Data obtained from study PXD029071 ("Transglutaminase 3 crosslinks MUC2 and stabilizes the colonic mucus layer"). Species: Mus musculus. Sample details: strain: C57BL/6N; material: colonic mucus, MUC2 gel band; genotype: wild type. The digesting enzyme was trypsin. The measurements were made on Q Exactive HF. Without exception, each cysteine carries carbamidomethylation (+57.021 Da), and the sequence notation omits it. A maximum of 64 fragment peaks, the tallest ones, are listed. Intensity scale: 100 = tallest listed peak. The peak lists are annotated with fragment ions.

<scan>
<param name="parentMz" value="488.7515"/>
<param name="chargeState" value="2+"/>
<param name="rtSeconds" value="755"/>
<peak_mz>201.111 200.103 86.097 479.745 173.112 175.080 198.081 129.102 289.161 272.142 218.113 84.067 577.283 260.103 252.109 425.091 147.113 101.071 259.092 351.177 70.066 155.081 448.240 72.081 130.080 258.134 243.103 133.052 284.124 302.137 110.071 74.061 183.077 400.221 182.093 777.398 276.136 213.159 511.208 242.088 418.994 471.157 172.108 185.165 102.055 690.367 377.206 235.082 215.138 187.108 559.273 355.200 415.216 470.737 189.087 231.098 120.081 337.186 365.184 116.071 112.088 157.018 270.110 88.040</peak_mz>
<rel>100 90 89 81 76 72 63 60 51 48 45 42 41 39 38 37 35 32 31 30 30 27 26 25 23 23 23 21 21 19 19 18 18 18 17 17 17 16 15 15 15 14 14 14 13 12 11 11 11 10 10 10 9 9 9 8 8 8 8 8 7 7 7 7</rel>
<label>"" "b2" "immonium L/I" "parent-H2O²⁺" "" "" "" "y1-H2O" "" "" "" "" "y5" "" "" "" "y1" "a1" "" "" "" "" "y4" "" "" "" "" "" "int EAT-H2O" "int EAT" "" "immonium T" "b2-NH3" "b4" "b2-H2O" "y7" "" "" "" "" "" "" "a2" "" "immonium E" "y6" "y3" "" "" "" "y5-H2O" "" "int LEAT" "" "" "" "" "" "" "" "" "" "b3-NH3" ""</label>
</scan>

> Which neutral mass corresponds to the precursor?
The neutral mass is 975.488 Da, from (m/z − 1.00728) × 2.

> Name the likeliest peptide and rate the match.
QASLEATEK
Assignment confidence: very strong, 99%

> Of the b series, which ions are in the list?
b2 and b4.

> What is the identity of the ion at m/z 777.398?
The m/z 777.398 peak is y7, meaning the last 7 residues (SLEATEK), charge 1+.

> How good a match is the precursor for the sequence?
Since the calculated m/z is 488.7509, the error works out to +1.2 ppm.